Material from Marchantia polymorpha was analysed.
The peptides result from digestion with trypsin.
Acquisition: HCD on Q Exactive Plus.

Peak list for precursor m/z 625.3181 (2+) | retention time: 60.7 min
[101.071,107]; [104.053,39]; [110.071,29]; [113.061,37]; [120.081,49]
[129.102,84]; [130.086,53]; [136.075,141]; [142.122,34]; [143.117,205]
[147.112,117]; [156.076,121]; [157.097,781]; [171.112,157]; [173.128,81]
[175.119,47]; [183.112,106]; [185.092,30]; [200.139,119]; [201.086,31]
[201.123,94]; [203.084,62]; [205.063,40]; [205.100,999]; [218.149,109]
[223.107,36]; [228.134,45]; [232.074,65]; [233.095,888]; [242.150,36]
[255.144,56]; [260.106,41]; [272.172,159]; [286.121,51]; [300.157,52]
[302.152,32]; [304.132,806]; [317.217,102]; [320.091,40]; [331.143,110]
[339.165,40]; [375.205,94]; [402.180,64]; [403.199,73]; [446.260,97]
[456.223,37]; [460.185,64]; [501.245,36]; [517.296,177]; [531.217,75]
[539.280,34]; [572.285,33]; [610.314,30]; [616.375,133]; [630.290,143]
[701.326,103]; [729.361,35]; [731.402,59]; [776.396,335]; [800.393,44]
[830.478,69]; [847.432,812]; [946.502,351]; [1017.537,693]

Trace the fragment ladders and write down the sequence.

The neutral mass of the precursor (m/z 625.3181, 2+) is 1248.622 Da.

Reading from the C-terminal end, the y series starts at water plus a proton (19.018):
y1 147.112: +128.094 = K
y2 218.149: +71.037 = A
y3 317.217: +99.068 = V
y4 446.260: +129.043 = E
y5 517.296: +71.036 = A
y7 776.396: +259.100 = tentatively C(+57.02) + V, or M + Q, order unknown
y8 847.432: +71.036 = A
y9 946.502: +99.070 = V
y10 1017.537: +71.035 = A
Delta mass, final y ion to intact peptide (MH+): 232.09 = tentatively M + T, order unknown

The b-ion series, read from the N-terminus, with a start of 1.007 (one proton):
b2 233.095: +232.088 = tentatively M + T, order unknown
b3 304.132: +71.037 = A
b4 403.199: +99.067 = V

Sequence with mass gaps: (232.088 Da)AVA(259.100 Da)AEVAK.

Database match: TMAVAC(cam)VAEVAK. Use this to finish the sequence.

232.088 = TM (calculated 232.088)
259.100 = C(cam)V (calculated 259.099)
The whole peptide comes to 1248.621 Da, against 1248.622 measured.

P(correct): 99%
Assigned peaks: 104.053: Imm-M, 129.102: y(1)-H2O, 130.086: y(1)-NH3, 143.117: int(AV-CO), 147.112: y(1), 171.112: int(AV), 200.139: y(2)-H2O, 201.086: int(AE), 201.123: y(2)-NH3, 203.084: int(MA), 205.100: a(2), 218.149: y(2), 232.074: int(AC(cam)), 233.095: b(2), 242.150: int(AVA), 260.106: int(C(cam)V), 286.121: b(3)-H2O, 300.157: int(VAE), 302.152: int(MAV), 304.132: b(3), 317.217: y(3), 331.143: int(VAC(cam)), 375.205: a(4), 402.180: int(AVAC(cam)), 403.199: b(4), 446.260: y(4), 456.223: b(5)-H2O, 460.185: int(C(cam)VAE), 517.296: y(5), 776.396: y(7), 847.432: y(8), 946.502: y(9), 1017.537: y(10)